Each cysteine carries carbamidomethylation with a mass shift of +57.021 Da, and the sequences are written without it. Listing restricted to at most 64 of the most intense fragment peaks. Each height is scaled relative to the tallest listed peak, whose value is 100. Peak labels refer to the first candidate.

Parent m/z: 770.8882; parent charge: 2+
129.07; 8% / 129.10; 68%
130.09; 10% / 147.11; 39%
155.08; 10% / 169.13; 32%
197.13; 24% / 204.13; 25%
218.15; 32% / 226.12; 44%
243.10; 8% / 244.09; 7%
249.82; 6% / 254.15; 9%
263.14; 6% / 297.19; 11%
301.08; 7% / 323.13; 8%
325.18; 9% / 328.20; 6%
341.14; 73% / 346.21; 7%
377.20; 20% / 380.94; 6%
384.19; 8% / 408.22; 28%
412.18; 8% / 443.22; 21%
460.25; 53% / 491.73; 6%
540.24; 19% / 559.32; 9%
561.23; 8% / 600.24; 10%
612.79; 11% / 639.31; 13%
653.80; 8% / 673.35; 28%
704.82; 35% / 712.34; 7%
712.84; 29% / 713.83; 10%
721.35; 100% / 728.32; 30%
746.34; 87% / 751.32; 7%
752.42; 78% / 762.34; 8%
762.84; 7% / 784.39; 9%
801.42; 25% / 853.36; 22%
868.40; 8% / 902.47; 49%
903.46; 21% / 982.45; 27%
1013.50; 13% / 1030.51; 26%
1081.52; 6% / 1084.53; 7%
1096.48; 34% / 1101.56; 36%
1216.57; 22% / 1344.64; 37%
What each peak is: 147.11: y1 +K | 218.15: y2 +A | 346.21: y3 +Q | 460.25: y4 +N | 559.32: y5 +V | 673.35: y6 +N | 801.42: y7 +Q | 902.47: y8 +T | 1030.51: y9 +Q | 1101.56: y10 +A | 1216.57: y11 +D | 1344.64: y13 +GA | 721.35: y14++ +P | 197.13: b2 +VP | 254.15: b3 +G | 325.18: b4 +A | 639.31: b7 +DAQ | 868.40: b9 +TQ | 982.45: b10 +N | 1081.52: b11 +V | 129.10: y1-H2O | 130.09: y1-NH3 | 328.20: y3-H2O | 443.22: y4-NH3 | 784.39: y7-NH3 | 1013.50: y9-NH3 | 1084.53: y10-NH3 | 712.34: y14-H2O++ | 712.84: y14-NH3++ | 169.13: a2 | 297.19: a4 | 129.07: internal GA | 155.08: internal PG | 226.12: internal PGA | 244.09: internal GAD | 341.14: internal PGAD | 412.18: internal PGADA | 540.24: internal PGADAQ
Suggested sequence: VPGADAQTQNVNQAK
Match confidence: 0.99
Molecular formula: C63H105N21O24
Precursor mass error: -1.5 ppm
Share of listed intensity explained: 65%
Backbone bonds with an ion: 14 of 14
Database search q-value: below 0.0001
Measured neutral mass: 1539.762 Da

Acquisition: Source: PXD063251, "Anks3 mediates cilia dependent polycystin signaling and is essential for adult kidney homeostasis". The sample was obtained from Mus musculus. The study asks how Anks3 mediates cilia-dependent polycystin signaling in the kidney. Anks3 was immunoprecipitated from primary kidney cell cultures of an inducible Pkd1 conditional mouse line, with (Pkd1 knockout) or without (wild type) in vitro doxycycline induction, three mice each. The Anks3 interactors and phosphorylation changes were compared by label-free proteomics. Conditions of this sample: strain: Pkd1 flox/flox; Pax8rtTA; TetOCre; material: primary kidney cell culture; extract: anti-Anks3 immunoprecipitate, 75 kDa gel band. Digestion protease: trypsin. Mass spectrometer used: Q Exactive Plus.